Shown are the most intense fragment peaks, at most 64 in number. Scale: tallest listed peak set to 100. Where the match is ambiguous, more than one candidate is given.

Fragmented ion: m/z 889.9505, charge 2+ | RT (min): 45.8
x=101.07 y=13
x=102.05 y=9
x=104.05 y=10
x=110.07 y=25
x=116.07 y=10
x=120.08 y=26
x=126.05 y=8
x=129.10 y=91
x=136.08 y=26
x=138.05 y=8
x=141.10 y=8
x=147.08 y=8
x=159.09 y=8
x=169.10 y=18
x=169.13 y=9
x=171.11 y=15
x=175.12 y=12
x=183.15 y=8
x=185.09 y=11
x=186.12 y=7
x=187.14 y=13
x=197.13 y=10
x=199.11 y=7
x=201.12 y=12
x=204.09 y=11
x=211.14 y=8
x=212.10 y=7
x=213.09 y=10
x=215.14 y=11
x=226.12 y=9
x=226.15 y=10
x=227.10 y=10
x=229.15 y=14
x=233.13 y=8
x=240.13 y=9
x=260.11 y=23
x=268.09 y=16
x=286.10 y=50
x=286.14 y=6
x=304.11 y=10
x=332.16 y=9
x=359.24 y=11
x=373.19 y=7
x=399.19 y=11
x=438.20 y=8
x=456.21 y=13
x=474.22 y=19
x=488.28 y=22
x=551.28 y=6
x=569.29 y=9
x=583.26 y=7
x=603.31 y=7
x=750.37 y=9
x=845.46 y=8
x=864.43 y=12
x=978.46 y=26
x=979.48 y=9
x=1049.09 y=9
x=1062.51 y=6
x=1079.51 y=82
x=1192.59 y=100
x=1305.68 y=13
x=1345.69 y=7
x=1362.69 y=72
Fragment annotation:
175.12 y1
359.24 y3
488.28 y4
603.31 y5
750.37 y6
864.43 y7
978.46 y8
1079.51 y9
1192.59 y10
1305.68 y11
1362.69 y12
304.11 b3
474.22 b5
1345.69 y12-NH3
286.10 b3-H2O
399.19 b4-H2O
456.21 b5-H2O
569.29 b6-H2O
171.11 int(IG)
187.14 int(TI-CO)
197.13 int(TI-H2O)
215.14 int(TI)
102.05 imm. E
120.08 imm. F
Candidate peptides: {"DSTIGIITNNFDEALR": "99%"}
PTMs: none; Molecular formula: C76H123N21O28; Theoretical neutral mass: 1777.8846 Da; Precursor error: +1.0 ppm; Share of listed intensity explained: 53%; Backbone bonds with an ion: 12 of 15; From protein: Zinc finger CCCH domain-containing protein 11A-like (LOC103506837, A0A1S3CWW9); Position in protein: 110-125; Neutral mass: 1777.886 Da

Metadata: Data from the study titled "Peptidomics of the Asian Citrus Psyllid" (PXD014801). Sample origin: Diaphorina citri. Digestion protocol: none (no protease). The instrument was Orbitrap Fusion Lumos.